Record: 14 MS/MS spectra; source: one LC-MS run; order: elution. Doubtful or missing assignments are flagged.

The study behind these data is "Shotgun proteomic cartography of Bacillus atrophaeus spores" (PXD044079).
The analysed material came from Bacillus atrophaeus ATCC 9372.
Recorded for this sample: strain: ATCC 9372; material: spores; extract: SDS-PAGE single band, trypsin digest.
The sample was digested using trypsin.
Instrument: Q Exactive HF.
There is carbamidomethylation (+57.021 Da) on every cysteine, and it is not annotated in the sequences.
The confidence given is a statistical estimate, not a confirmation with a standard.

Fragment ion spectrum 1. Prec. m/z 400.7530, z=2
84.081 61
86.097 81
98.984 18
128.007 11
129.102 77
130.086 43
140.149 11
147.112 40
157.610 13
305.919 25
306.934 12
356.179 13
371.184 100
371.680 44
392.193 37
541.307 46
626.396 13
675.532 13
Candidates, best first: not identified

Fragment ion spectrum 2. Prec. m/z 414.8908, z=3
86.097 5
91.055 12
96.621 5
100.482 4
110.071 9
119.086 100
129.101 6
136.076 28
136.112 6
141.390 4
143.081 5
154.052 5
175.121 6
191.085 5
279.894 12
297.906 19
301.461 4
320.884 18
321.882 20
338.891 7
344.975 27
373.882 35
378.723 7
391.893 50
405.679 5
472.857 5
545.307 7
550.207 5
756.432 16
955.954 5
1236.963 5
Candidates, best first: not identified

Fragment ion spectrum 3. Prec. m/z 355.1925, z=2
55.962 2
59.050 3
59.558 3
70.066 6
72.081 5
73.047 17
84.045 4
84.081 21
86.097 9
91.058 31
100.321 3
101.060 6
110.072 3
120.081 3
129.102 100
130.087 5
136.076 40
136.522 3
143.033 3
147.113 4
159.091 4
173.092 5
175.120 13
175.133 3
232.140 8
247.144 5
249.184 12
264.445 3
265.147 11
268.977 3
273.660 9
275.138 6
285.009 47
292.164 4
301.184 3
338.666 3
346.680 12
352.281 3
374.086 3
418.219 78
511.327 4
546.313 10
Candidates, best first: unassigned

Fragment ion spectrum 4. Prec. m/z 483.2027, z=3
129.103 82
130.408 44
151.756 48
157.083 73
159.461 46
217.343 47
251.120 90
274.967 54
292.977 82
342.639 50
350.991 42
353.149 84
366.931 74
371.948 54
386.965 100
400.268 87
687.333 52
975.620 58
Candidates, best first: no confident match

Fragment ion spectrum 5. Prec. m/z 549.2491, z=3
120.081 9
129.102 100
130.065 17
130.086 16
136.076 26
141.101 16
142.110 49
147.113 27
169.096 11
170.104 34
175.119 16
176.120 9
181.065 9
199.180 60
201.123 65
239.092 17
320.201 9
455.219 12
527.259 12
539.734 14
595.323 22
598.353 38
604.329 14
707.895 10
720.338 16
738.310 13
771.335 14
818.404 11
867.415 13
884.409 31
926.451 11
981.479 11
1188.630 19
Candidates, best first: unidentified

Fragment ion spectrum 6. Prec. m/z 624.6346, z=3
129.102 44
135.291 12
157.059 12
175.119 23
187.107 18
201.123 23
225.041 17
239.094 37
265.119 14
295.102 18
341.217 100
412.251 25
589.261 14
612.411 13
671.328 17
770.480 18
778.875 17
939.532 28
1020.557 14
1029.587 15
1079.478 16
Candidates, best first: no reliable match

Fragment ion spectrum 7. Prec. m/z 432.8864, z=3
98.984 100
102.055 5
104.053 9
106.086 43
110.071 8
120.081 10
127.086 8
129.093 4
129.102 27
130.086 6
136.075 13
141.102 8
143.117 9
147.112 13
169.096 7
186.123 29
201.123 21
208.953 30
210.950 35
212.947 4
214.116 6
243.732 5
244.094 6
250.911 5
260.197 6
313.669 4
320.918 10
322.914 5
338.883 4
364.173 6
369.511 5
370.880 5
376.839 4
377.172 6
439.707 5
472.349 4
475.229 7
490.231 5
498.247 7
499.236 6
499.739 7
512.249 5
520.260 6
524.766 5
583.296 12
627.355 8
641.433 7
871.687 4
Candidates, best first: unassigned

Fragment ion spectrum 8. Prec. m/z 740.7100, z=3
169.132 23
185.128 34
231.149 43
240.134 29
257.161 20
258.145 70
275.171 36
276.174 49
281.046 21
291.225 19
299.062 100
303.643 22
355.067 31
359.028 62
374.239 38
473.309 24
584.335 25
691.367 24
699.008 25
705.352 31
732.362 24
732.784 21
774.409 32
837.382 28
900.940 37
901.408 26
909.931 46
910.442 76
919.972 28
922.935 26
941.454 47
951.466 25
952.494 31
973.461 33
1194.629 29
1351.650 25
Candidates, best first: unassigned

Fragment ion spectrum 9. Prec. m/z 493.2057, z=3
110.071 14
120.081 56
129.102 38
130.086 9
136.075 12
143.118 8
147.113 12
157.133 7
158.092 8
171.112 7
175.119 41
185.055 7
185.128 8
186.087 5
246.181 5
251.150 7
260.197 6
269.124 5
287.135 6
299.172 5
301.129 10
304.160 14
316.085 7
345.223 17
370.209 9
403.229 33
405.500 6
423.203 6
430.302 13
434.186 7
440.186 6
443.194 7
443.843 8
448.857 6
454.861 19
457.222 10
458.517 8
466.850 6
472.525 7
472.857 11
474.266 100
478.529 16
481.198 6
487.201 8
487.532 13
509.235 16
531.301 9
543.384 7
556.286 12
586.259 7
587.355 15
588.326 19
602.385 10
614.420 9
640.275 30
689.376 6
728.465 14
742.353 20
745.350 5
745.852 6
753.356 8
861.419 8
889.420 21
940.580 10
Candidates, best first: no peptide assigned
Several fragments fit a peptide of similar m/z: GVYHVADFLAVER (3+, m/z 492.59): 175.119 [y1], 304.160 [y2], 403.229 [y3], 457.222 [b4], 474.266 [y4], 556.286 [b5], 587.355 [y5], 742.353 [b7], 889.420 [b8]

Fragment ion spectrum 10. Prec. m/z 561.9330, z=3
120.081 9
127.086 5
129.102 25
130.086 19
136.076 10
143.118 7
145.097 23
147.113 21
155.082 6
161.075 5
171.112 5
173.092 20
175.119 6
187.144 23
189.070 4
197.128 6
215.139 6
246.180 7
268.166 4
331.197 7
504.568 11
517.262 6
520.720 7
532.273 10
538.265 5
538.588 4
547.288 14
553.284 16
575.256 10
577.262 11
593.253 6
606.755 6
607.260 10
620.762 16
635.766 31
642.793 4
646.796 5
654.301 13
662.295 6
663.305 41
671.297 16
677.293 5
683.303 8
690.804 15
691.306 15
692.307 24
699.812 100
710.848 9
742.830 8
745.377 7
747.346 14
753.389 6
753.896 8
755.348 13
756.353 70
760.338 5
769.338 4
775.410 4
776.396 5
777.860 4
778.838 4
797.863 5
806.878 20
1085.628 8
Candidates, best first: unidentified

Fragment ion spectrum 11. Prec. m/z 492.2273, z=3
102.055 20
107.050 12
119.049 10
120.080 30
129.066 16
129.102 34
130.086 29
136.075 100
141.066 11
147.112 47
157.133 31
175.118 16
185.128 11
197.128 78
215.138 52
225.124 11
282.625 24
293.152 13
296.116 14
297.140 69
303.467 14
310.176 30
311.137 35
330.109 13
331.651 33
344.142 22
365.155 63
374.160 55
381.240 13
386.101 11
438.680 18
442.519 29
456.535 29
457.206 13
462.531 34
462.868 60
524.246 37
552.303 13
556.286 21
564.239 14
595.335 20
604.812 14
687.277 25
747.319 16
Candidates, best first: no confident match

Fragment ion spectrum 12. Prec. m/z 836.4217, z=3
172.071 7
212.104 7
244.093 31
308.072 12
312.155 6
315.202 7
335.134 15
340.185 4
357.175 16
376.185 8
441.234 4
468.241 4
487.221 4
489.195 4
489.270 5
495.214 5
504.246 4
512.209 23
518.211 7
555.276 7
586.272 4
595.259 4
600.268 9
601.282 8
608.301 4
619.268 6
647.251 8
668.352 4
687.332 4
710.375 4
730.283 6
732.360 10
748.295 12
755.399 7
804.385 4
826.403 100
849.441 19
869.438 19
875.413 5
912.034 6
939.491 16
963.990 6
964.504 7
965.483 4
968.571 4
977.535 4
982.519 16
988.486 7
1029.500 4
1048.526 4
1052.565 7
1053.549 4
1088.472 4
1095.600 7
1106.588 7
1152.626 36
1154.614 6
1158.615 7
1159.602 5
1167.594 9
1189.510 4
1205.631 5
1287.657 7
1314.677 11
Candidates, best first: unidentified

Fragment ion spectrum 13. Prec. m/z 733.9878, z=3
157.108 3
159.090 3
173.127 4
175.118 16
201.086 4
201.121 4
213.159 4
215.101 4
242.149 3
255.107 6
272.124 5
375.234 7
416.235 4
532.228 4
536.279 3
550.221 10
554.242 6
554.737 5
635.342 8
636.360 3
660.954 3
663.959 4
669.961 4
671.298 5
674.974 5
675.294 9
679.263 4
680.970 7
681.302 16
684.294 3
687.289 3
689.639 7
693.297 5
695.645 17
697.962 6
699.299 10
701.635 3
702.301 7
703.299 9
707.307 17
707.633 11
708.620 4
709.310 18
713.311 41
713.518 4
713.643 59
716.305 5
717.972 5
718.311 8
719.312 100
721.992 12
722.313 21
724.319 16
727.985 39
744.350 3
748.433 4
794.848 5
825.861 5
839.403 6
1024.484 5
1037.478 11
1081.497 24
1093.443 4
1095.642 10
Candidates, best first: unassigned

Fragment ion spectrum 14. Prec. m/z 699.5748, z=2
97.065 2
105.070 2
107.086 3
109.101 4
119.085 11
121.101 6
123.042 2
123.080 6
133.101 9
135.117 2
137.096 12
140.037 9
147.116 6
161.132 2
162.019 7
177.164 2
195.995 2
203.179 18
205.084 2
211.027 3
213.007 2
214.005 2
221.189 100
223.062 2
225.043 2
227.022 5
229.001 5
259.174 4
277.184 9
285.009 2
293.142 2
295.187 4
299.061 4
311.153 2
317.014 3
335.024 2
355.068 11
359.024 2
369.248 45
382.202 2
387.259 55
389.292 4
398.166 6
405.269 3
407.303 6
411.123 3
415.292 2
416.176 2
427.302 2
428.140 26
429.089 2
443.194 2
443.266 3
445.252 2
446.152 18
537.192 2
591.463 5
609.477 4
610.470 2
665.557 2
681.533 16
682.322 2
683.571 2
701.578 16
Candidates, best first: none found